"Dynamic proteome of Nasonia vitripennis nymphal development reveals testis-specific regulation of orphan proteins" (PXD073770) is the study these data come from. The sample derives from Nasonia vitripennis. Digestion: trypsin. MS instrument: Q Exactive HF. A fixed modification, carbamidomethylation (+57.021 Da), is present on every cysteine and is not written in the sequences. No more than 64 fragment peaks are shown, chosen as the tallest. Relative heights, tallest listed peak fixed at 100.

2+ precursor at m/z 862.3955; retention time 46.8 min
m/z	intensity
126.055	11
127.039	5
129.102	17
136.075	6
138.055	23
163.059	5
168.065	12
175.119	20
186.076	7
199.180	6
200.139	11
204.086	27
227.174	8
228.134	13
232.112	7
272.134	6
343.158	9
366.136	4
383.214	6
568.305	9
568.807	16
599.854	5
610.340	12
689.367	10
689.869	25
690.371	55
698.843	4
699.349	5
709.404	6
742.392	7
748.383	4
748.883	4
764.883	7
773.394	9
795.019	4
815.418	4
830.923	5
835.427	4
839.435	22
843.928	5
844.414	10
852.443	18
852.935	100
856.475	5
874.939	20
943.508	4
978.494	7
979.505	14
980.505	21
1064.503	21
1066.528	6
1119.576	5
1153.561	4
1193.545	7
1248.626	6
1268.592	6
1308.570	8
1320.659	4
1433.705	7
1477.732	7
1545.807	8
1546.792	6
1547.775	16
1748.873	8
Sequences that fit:
* QSSLDEPNLEYESGR: 0.90
Modified residues: none
Elemental formula: C71H110N20O30
Measured neutral mass: 1722.776 Da
Order not fixed by the main ion series: Q1-L4, P7-G14
Identified fragments:
126.055	11	unassigned
127.039	5	unassigned
129.102	17	unassigned
136.075	6	Y immonium
138.055	23	unassigned
163.059	5	unassigned
168.065	12	unassigned
175.119	20	y_1
186.076	7	unassigned
199.180	6	unassigned
200.139	11	unassigned
204.086	27	unassigned
227.174	8	unassigned
228.134	13	unassigned
232.112	7	unassigned
272.134	6	unassigned
343.158	9	unassigned
366.136	4	unassigned
383.214	6	unassigned
568.305	9	unassigned
568.807	16	unassigned
599.854	5	unassigned
610.340	12	unassigned
689.367	10	unassigned
689.869	25	unassigned
690.371	55	unassigned
698.843	4	unassigned
699.349	5	unassigned
709.404	6	unassigned
742.392	7	unassigned
748.383	4	unassigned
748.883	4	unassigned
764.883	7	unassigned
773.394	9	unassigned
795.019	4	unassigned
815.418	4	unassigned
830.923	5	unassigned
835.427	4	unassigned
839.435	22	unassigned
843.928	5	unassigned
844.414	10	unassigned
852.443	18	unassigned
852.935	100	unassigned
856.475	5	unassigned
874.939	20	unassigned
943.508	4	unassigned
978.494	7	unassigned
979.505	14	unassigned
980.505	21	unassigned
1064.503	21	y_9
1066.528	6	unassigned
1119.576	5	unassigned
1153.561	4	unassigned
1193.545	7	y_10
1248.626	6	unassigned
1268.592	6	unassigned
1308.570	8	y_11
1320.659	4	unassigned
1433.705	7	unassigned
1477.732	7	unassigned
1545.807	8	unassigned
1546.792	6	unassigned
1547.775	16	unassigned
1748.873	8	unassigned